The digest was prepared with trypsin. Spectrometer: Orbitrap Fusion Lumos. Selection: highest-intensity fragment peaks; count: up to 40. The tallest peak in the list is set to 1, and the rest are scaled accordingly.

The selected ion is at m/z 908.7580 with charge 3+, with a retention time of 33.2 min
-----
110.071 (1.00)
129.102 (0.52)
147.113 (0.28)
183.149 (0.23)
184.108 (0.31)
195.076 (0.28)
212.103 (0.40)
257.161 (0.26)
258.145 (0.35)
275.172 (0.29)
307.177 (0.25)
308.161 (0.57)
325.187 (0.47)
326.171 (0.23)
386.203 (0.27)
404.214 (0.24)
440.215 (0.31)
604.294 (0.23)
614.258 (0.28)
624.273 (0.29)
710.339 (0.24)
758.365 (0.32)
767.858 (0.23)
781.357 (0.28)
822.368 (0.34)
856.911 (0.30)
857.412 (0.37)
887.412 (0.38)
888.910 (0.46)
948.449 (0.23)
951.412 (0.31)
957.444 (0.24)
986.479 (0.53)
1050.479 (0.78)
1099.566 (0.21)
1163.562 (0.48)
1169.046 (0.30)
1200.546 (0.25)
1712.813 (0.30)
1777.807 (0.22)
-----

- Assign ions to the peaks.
  147.11 is y_1 +K, 275.17 is y_2 +Q, 404.21 is y_3 +E, 604.29 is y_5 +AE, 822.37 is y_7 +AM[Oxidation], 951.41 is y_8 +E, 1050.48 is y_9 +V, 1163.56 is y_10 +I, 888.91 is y_15^2+, 957.44 is y_16^2+ +H, 1200.55 is y_21^2+, 212.10 is b_2 +NP, 325.19 is b_3 +L, 440.22 is b_4 +D, 948.45 is b_9, 781.36 is b_14^2+, 129.10 is y_1-H2O, 257.16 is y_2-H2O, 258.15 is y_2-NH3, 386.20 is y_3-H2O, 758.37 is y_7-CH4SO, 887.41 is y_8-CH4SO, 986.48 is y_9-CH4SO, 1099.57 is y_10-CH4SO, 1712.81 is y_15-CH4SO, 856.91 is y_15-CH4SO^2+, 195.08 is b_2-NH3, 307.18 is b_3-H2O, 308.16 is b_3-NH3, 184.11 is a_2, 326.17 is int PLD, 614.26 is int PESYH, 110.07 is Imm-H, 857.41 is y_15-CH4SO^2+ iso1

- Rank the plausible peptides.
  NPLDNSAVHPESYHIVEAM[Oxidation]AEEQK, 99%

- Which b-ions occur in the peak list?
  b2, b3, b4, b9 and b14.

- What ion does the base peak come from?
  You are looking at Imm-H at m/z 110.071, which corresponds to the immonium ion of histidine.

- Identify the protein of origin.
  Putative RNA-binding protein with Tex and S1 domain (PIOMA14_I_0375, A0A0S3UHA5), residues 554 to 577; it is shared, with other genes numbering 3.

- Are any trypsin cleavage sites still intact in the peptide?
  Missed sites: 0.